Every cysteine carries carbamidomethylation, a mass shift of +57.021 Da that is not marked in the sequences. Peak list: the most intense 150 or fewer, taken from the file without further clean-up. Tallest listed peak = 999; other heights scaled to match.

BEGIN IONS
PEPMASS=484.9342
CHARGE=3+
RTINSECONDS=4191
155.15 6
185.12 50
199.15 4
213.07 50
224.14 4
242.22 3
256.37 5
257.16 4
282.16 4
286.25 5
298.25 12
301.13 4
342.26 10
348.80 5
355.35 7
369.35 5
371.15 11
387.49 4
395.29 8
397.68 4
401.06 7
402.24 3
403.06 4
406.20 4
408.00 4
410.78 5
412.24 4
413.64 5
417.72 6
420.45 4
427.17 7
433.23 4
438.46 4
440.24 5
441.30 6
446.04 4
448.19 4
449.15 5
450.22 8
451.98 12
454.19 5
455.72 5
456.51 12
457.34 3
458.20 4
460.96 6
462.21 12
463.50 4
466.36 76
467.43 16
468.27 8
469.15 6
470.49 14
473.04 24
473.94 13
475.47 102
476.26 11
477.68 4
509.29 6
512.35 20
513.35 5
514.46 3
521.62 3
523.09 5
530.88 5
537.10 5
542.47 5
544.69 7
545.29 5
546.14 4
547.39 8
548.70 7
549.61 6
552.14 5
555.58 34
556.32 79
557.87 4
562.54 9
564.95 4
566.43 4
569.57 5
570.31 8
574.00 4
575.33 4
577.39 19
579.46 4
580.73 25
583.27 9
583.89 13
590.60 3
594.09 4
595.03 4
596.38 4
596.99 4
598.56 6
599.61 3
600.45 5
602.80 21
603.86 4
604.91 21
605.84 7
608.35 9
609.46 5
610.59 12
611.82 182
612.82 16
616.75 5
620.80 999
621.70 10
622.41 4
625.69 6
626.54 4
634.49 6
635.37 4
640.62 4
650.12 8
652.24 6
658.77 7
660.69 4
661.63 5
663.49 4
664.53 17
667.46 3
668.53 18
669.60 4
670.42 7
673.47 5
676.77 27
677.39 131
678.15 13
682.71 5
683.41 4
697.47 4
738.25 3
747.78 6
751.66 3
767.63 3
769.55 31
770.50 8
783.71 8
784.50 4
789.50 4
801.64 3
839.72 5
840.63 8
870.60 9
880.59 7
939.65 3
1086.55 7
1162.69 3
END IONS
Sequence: VLEFYHPEFK(+8.01)K(+8.01), more likely than not
Identified fragments: a2 at 185.12 | b2 at 213.07 | y8^2 at 556.32 | y9-H2O^2 at 611.82 | y9^2 at 620.80 | y10^2 at 677.39

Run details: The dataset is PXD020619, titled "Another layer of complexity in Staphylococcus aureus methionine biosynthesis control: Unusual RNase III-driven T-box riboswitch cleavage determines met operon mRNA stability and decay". Sample: Staphylococcus aureus subsp. aureus str. Newman. The proteins had been digested by trypsin. Frag. method: CID. Fragment m/z values are accurate only to about 0.5.